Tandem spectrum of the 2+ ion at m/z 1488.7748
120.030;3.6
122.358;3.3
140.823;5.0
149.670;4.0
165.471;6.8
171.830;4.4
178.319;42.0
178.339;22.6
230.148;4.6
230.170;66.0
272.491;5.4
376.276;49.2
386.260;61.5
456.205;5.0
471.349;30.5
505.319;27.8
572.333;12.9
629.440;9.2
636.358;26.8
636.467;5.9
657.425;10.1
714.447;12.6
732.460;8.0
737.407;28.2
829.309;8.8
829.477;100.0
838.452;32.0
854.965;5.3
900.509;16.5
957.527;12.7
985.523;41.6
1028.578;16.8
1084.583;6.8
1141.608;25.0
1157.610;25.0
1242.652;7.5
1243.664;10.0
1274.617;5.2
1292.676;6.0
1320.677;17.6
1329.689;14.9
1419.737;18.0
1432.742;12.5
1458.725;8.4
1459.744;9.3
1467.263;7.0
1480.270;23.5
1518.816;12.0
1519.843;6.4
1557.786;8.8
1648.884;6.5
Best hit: IK[TMT6plex]WGDAGAEYVVESTGVFTTMEK[TMT6plex]
Confidence in the match: firm
Mods: a TMT 6/10/11-plex tag on K2 and a TMT 6/10/11-plex tag on K23 | Formula: C129[13C]8H212N28[15N]2O41S | Theoretical neutral mass: 2975.5356 Da | Error: -0.2 ppm | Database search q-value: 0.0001 | Taxon: Homo sapiens | Observed mass: 2975.535 Da | Residues whose order the peaks leave open: I1-K2
Peak identities: y1 376.276, y2 505.319, y3 636.358, y4 737.407, y5 838.452, y6 985.523, y7 1084.583, y8 1141.608, y9 1242.652, y10 1329.689, y11 1458.725, y12 1557.786, b2 471.349, b3 657.425, b4 714.447, b5 829.477, b6 900.509, b7 957.527, b8 1028.578, b9 1157.610, b10 1320.677, b11 1419.737, b12 1518.816, a3 629.440, a10 1292.676, prec-17^2+ 1480.270, intact tag 230.170, y9 iso1 1243.664

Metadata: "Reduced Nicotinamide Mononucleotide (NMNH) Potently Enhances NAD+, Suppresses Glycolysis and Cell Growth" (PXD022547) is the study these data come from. Species of origin: Homo sapiens. Experimental condition: material: cultured cells. Proteins were proteolysed with trypsin. Data were collected with HCD fragmentation on Orbitrap Fusion Lumos.